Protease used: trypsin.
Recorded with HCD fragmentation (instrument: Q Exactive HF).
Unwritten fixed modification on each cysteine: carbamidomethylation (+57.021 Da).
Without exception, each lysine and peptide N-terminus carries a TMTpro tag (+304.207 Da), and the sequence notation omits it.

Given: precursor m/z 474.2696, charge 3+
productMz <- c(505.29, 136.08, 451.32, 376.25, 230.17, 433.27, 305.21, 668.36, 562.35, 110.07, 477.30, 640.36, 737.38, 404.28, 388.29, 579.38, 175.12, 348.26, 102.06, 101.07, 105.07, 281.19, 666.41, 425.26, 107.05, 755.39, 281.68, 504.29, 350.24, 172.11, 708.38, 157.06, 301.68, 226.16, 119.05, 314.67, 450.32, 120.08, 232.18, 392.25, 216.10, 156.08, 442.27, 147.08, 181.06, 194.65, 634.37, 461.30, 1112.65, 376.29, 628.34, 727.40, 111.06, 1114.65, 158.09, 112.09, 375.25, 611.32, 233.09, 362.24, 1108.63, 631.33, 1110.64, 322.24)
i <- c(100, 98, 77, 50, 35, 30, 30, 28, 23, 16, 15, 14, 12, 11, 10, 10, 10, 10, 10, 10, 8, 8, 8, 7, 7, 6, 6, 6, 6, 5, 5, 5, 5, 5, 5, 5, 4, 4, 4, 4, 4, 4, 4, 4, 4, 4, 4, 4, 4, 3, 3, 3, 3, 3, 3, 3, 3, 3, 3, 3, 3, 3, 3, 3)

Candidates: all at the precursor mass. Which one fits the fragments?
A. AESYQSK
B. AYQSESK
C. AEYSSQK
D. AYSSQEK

Choose C, AEYSSQK. Matched b and y ion counts: 6 for A, 3 for B, 8 for C and 3 for D.

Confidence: 99%
Fragment assignments: 101.07 (imm. Q); 102.06 (imm. E); 136.08 (imm. Y); 216.10 (SQ internal); 226.16 (y1²⁺); 281.68 (y2-NH3²⁺); 305.21 (tag ion); 348.26 (a1); 376.25 (b1); 451.32 (y1); 477.30 (a2); 505.29 (b2); 562.35 (y2-NH3); 579.38 (y2); 640.36 (a3); 666.41 (y3); 668.36 (b3); 727.40 (a4); 737.38 (b4-H2O); 755.39 (b4)